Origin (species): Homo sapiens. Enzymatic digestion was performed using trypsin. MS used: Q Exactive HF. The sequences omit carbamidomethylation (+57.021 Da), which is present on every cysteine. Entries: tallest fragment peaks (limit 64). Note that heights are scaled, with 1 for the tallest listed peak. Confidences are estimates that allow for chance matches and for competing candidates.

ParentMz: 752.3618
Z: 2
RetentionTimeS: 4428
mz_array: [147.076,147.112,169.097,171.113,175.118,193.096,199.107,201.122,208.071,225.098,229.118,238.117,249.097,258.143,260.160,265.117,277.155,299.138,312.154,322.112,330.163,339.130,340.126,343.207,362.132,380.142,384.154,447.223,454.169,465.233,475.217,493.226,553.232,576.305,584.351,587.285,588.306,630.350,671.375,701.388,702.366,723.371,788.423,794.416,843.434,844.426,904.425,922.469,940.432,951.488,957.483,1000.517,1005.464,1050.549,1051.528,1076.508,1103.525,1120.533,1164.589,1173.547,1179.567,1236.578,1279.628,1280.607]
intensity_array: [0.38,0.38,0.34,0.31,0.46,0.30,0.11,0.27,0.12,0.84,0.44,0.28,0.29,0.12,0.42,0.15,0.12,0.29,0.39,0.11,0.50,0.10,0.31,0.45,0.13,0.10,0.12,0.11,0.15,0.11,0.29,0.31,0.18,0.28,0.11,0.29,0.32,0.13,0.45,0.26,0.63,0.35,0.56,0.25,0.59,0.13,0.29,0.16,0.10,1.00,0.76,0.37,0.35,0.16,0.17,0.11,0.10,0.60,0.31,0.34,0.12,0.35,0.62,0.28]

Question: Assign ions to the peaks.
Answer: y1 = 175.118 | y6 = 588.306 | y7 = 701.388 | y8 = 788.423 | y9 = 951.488 | y10 = 1050.549 | y11 = 1164.589 | y12 = 1279.628 | b2 = 225.098 | b3 = 340.126 | b4 = 454.169 | b5 = 553.232 | b3-H2O = 322.112 | int(SLG) = 258.143

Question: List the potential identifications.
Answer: SHDNVYSLGGLEGR - 99%

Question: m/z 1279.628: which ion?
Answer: m/z 1279.628, ion y12, the last 12 residues (DNVYSLGGLEGR), charge 1+.

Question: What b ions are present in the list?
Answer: b2, b3, b4 and b5.

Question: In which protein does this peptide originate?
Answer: Pleckstrin homology-like domain family B member 2 (PHLDB2, Q86SQ0), residues 157 to 170.